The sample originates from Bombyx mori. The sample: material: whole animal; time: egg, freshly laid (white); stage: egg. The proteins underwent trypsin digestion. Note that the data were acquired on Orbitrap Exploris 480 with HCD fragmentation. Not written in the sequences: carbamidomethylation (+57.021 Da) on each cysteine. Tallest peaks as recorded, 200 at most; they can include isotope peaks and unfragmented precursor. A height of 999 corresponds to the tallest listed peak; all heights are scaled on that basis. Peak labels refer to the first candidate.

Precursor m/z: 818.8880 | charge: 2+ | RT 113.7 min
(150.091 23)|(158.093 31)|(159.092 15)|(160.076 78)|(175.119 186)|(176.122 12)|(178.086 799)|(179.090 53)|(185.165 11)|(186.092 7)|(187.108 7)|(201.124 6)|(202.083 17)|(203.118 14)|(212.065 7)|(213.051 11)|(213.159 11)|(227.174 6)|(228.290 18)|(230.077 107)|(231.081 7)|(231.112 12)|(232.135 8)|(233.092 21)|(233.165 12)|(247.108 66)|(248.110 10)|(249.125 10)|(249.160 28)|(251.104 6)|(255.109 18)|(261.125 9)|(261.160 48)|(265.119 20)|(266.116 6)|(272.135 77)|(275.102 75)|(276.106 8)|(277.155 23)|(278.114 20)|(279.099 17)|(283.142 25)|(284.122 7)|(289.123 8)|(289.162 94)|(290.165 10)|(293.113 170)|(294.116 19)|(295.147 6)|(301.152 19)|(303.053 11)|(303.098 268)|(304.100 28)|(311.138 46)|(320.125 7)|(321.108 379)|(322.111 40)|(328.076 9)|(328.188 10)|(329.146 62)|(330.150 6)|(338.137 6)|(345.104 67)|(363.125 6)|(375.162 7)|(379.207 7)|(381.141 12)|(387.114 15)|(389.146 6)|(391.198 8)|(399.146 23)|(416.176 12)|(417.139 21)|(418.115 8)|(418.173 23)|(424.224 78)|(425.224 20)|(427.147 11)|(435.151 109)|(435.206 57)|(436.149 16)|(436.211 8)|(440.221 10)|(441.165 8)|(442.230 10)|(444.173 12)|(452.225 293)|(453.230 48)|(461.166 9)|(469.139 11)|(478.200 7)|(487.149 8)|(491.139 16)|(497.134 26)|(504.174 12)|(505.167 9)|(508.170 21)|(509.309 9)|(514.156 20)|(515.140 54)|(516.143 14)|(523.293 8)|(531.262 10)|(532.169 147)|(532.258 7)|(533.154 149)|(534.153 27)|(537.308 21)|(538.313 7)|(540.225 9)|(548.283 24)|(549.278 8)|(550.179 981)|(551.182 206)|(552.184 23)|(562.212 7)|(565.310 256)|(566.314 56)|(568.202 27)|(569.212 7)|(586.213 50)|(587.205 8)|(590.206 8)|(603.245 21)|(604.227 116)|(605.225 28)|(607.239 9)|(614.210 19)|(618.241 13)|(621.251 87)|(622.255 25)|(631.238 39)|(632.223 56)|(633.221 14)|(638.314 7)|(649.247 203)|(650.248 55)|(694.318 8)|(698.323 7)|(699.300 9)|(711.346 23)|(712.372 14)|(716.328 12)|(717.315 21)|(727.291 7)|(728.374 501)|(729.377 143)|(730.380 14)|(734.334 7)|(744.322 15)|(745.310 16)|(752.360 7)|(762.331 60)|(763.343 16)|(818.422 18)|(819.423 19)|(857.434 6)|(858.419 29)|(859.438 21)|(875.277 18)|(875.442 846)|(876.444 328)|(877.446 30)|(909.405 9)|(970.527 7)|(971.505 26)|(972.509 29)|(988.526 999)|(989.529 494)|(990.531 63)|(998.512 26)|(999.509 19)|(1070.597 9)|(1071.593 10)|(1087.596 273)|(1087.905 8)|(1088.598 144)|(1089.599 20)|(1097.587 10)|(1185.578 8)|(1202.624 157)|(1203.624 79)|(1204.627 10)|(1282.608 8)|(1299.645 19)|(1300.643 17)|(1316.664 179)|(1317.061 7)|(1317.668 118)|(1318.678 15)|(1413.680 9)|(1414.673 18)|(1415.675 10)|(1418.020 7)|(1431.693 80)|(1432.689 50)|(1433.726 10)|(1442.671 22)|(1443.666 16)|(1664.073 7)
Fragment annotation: y1 +R (175.119), y2 +N (289.162), y3 +Y (452.225), y4 +I (565.310), y5 +Y (728.374), y6 +F (875.442), y7 +L (988.526), y8 +V (1087.596), y9 +D (1202.624), y10 +N (1316.664), y11 +D (1431.693), b2 +[+42.0106]-YD (321.108), b3 +N (435.151), b4 +D (550.179), b5 +V (649.247), b6 +L (762.331), b7 +F (909.405), y1-17 (158.093), y2-17 (272.135), y4-17 (548.283), y5-17 (711.346), y6-17 (858.419), y7-17 (971.505), y10-17 (1299.645), y11-18 (1413.680), y11-17 (1414.673), b2-18 (303.098), b3-18 (417.139), b4-18 (532.169), b4-17 (533.154), b5-18 (631.238), b5-17 (632.223), b6-18 (744.322), b6-17 (745.310), a1 (178.086), a2 (293.113), a5 (621.251), a6 (734.334), int(VL-28) (185.165), int(DN-28) (202.083), int(VL) (213.159), int(DN) (230.077), int(LF-28) (233.165), int(YI-28) (249.160), int(LF) (261.160), int(YI) (277.155), int(YN) (278.114), int(FY-28) (283.142), int(FY) (311.138), int(DVL) (328.188), int(NDV) (329.146), int(DND) (345.104), int(IYN) (391.198), int(LFY) (424.224), int(YIY) (440.221), int(NDVL) (442.230), int(DNDV) (444.173), int(VLFY) (523.293), int(LFYI) (537.308), y1 isotope (176.122), a1 isotope (179.090), int(DN) isotope (231.081), y2 isotope (290.165), a2 isotope (294.116), b2-18 isotope (304.100), b2 isotope (322.111), int(NDV) isotope (330.150), int(LFY) isotope (425.224), y3 isotope (453.230), b4-17 isotope (534.153), int(LFYI) isotope (538.313), b4 isotope (551.182), b4 2nd isotope (552.184), y4 isotope (566.314), a5 isotope (622.255), b5-17 isotope (633.221), b5 isotope (650.248), y5 isotope (729.377), y5 2nd isotope (730.380), y6 isotope (876.444), y6 2nd isotope (877.446), y7-17 isotope (972.509), y7 isotope (989.529), y7 2nd isotope (990.531), y8 isotope (1088.598), y8 2nd isotope (1089.599), y9 isotope (1203.624), y9 2nd isotope (1204.627), y10-17 isotope (1300.643), y10 isotope (1317.668), y10 2nd isotope (1318.678), y11-17 isotope (1415.675), y11 isotope (1432.689)
Best hit: [+42.0106]-YDNDVLFYIYNR
Confidence: toss-up
Neutral mass: 1635.761 Da